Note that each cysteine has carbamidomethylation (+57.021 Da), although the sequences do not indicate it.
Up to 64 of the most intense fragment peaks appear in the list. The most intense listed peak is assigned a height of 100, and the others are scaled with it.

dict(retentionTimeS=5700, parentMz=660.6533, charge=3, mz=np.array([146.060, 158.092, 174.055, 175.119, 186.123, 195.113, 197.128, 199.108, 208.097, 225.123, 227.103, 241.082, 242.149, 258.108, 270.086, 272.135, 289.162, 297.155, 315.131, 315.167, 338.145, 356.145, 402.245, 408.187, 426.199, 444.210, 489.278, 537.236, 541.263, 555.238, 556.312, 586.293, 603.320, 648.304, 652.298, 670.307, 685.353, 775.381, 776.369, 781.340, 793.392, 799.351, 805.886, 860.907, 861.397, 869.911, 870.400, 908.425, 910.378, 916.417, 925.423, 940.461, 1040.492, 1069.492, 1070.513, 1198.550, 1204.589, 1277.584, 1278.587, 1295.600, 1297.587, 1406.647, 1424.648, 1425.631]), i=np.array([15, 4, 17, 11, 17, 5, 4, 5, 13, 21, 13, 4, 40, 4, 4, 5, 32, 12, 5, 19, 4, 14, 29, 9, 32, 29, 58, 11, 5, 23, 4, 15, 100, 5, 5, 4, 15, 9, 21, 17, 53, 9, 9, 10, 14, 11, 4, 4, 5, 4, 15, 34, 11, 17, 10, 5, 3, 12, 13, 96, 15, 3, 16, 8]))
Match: IQEGKEPEEFW[Trp->Kynurenin]NSLGGR (fairly confident, 90%)
Mods: oxidation to kynurenine on W11
Backbone bonds with an ion: 12 of 16
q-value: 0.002
Species: Mus musculus
Peak labels: {"y1+": 175.119, "y3+": 289.162, "y4+": 402.245, "y5+": 489.278, "y6+": 603.320, "y7+": 793.392, "y8+": 940.461, "y9+": 1069.492, "y10+": 1198.550, "y11+": 1295.600, "y11++": 648.304, "y12+": 1424.648, "y15++": 869.911, "b2+": 242.149, "b5+": 556.312, "b6+": 685.353, "b9+": 1040.492, "y1-NH3+": 158.092, "y3-NH3+": 272.135, "y6-NH3+": 586.293, "y7-H2O+": 775.381, "y7-NH3+": 776.369, "y11-H2O+": 1277.584, "y11-NH3+": 1278.587, "y12-H2O+": 1406.647, "y15-H2O++": 860.907, "y15-NH3++": 861.397, "y16-NH3++": 925.423, "b2-NH3+": 225.123, "b13-NH3++": 781.340, "int. GK": 186.123, "int. EP-CO": 199.108, "int. EP": 227.103, "int. QE": 258.108, "int. EGK-H2O": 297.155, "int. QEG": 315.131, "int. EGK": 315.167, "int. EPE": 356.145, "int. EGKE": 444.210}

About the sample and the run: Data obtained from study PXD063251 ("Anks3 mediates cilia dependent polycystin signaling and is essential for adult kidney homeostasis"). Sample organism: Mus musculus. Sample conditions: strain: Pkd1 flox/flox; Pax8rtTA; TetOCre; material: primary kidney cell culture; extract: anti-Anks3 immunoprecipitate, 75 kDa gel band. Digest: trypsin. Mass spectrometer used: Q Exactive Plus.